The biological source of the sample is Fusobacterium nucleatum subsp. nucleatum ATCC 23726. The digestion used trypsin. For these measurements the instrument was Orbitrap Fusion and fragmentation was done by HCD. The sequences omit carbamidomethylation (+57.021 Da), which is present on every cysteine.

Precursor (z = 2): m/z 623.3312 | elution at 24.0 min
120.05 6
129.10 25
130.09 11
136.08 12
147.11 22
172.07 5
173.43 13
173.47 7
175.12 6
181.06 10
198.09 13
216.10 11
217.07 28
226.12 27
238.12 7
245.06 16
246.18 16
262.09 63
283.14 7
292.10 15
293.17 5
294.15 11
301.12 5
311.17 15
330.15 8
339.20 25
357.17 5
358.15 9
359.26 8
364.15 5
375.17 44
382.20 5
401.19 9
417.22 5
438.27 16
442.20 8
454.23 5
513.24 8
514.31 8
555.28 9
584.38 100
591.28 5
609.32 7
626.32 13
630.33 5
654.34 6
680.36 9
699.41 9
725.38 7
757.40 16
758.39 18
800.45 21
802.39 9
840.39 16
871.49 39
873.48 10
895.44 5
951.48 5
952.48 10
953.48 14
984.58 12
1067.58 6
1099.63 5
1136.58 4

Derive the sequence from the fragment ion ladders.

The precursor at m/z 623.3312 with charge 2+ has a neutral mass of 1244.648 Da.

Beginning at water plus a proton (19.018), read the y ions from the C-terminus:
y1 147.11: +128.09 = K
y2 246.18: +99.07 = V
y3 359.26: +113.08 = L/I
y5 584.38: +225.12 = a mass that would fit P + Q
y6 699.41: +115.03 = D
y7 800.45: +101.04 = T
y8 871.49: +71.04 = A
y9 984.58: +113.09 = L/I
Between the last y ion and the whole peptide (MH+): 261.08 = a mass that would fit C(+57.02) + T, or M(+15.99) + N

b series, reading in from the N-terminus, initial value a proton (1.007):
b2 262.09: +261.08 = a mass that would fit C(+57.02) + T, or M(+15.99) + N
b3 375.17: +113.08 = L/I

These singly charged ions give only part of the sequence: <261.08>LATD<225.12>LVK. Mass does not tell L from I, so L stands for either.

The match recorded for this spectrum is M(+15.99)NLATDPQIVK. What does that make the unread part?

The gap of 261.08 is M(+15.99)N, calculated 261.078.
The gap of 225.12 is PQ, calculated 225.111.
Total: 1244.643 Da calculated, 1244.648 Da from the precursor.

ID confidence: 0.99
Peak annotations: y1+ at 147.11 | y2+ at 246.18 | y3+ at 359.26 | y5+ at 584.38 | y6+ at 699.41 | y7+ at 800.45 | y8+ at 871.49 | y9+ at 984.58 | b2+ at 262.09 | b3+ at 375.17 | y1-H2O+ at 129.10 | y1-NH3+ at 130.09 | b2-CH4SO+ at 198.09 | b2-NH3+ at 245.06 | b3-CH4SO+ at 311.17 | b3-NH3+ at 358.15 | a1+ at 120.05 | internal PQ at 226.12 | internal PQI at 339.20 | internal PQIV at 438.27 | internal TDPQ at 442.20 | internal DPQI at 454.23